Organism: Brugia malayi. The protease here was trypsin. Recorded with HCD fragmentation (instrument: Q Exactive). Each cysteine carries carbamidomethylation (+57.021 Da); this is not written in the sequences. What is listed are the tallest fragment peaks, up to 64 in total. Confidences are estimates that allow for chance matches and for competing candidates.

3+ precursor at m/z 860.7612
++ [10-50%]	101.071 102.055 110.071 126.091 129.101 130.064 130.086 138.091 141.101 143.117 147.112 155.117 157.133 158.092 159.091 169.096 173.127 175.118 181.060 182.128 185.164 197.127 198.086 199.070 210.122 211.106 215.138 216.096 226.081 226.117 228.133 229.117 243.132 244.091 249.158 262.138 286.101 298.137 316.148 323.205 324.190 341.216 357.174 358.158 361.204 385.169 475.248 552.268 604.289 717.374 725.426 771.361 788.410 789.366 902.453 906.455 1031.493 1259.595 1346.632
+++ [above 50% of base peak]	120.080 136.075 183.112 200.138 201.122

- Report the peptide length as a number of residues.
  Its length is 23 residues.

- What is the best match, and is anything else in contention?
  QVLYSDTVQSLSDLENAIENVDK - 99%

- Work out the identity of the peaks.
  136.075 -> Imm-Y, 200.138 -> a_2, 262.138 -> y_2, 228.133 -> b_2, 129.101 -> y_1-H2O, 902.453 -> y_8, 101.071 -> a_1, 475.248 -> y_4, 604.289 -> y_5, 358.158 -> internal DLE, 147.112 -> y_1, 1031.493 -> y_9, 130.086 -> y_1-NH3, 717.374 -> y_6, 341.216 -> b_3, 1346.632 -> y_12, 357.174 -> internal LEN, 361.204 -> y_3, 210.122 -> b_2-H2O, 788.410 -> y_7, 102.055 -> Imm-E, 324.190 -> b_3-NH3, 906.455 -> b_8, 298.137 -> internal DTV-H2O, 789.366 -> b_7-H2O, 323.205 -> b_3-H2O, 211.106 -> b_2-NH3, 316.148 -> internal DTV, 1259.595 -> y_11

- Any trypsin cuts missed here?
  The peptide contains none.

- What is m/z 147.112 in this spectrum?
  You are looking at y_1 at m/z 147.112, which corresponds to the last residue (K), charge 1+.